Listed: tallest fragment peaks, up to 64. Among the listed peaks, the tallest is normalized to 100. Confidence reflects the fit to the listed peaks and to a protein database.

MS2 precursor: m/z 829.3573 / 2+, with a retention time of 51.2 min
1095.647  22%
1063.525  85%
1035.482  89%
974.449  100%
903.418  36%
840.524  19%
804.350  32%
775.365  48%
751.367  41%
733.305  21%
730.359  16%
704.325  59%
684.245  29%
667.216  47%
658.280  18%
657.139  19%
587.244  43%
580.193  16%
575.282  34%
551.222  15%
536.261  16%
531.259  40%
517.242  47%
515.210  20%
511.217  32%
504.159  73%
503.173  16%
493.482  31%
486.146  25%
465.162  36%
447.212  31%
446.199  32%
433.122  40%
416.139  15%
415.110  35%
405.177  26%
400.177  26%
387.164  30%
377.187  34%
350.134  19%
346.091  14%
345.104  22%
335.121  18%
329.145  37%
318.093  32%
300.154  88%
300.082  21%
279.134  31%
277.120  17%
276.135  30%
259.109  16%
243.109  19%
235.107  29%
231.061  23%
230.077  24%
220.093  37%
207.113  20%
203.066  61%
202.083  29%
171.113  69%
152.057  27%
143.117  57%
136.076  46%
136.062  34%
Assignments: 220.093 y2 | 335.121 y3 | 684.245 y6 | 171.113 b2 | 300.154 b3 | 575.282 b5 | 704.325 b6 | 775.365 b7 | 903.418 b8 | 974.449 b9 | 202.083 y2-H2O | 203.066 y2-NH3 | 318.093 y3-NH3 | 433.122 y4-NH3 | 503.173 y5-H2O | 504.159 y5-NH3 | 667.216 y6-NH3 | 143.117 a2 | 207.113 internal AY-CO | 230.077 internal DN | 231.061 internal DD | 235.107 internal AY | 259.109 internal EF-H2O | 276.135 internal FQ | 277.120 internal EF | 329.145 internal QEA | 345.104 internal DDN | 350.134 internal YAD | 387.164 internal EFQ-H2O | 405.177 internal EFQ | 416.139 internal ADDN | 465.162 internal YADD | 136.076 immonium Y
Ranked matches:
#1 AVEFQEAQAYADDNS (near certain)
Mods: none; Formula: C70H100N18O29; Theoretical neutral mass: 1656.6904 Da; Error: +5.8 ppm; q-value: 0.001; Protein match: Ras-related protein Rab-5C (RAB5C, P51148); Organism: Homo sapiens; Precursor neutral mass: 1656.700 Da

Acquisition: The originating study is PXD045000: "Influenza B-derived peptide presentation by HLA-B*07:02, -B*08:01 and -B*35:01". The sample originates from Homo sapiens. Experimental condition: strain: C1R.B*35:01; material: B-lymphoblastoid cells; genotype: transfected with HLA-B*35:01; treatment: uninfected; extract: HLA class I peptides immunopurified with W6/32 antibody; fraction: pool 4. The spectra come from peptides that were not subjected to protease digestion. Recorded on Q Exactive.